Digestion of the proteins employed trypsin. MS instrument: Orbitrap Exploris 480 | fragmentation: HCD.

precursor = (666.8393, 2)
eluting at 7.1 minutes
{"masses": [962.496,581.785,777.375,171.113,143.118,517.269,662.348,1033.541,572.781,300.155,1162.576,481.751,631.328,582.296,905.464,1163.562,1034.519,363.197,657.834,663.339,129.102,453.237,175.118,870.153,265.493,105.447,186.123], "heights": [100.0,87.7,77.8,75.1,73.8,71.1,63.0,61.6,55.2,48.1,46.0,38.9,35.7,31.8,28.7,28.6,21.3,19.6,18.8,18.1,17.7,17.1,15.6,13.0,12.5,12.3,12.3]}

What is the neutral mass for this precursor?
Applying (m/z − 1.00728) × 2 yields 1331.664 Da.

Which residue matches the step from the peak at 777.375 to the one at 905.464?
The observed gap, 128.089, agrees with the residue mass of lysine (K), 128.095.

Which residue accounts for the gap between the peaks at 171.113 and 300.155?
Gap: 129.042 | Match: glutamate (E) | Residue mass: 129.043

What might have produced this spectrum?
AVEAGKDGLESTR
How sure: 99%

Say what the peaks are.
  962.496 y9+
  581.785 y11++
  777.375 y7+
  171.113 b2+
  143.118 a2+
  517.269 y10++
  662.348 y6+
  1033.541 y10+
  572.781 y11-H2O++
  300.155 b3+
  1162.576 y11+
  481.751 y9++
  631.328 y12++
  905.464 y8+
  363.197 y3+
  657.834 precursor-H2O++
  453.237 y8++
  175.118 y1+
  186.123 int. GK

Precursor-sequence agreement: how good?
The calculated m/z equals 666.8413; accordingly, the error equals -3.0 ppm.

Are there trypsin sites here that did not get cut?
1, located after K6.

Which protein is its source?
phosphoenolpyruvate--glycerone phosphotransferase (dhaL, A0A4V1GM94), residues 164 to 176.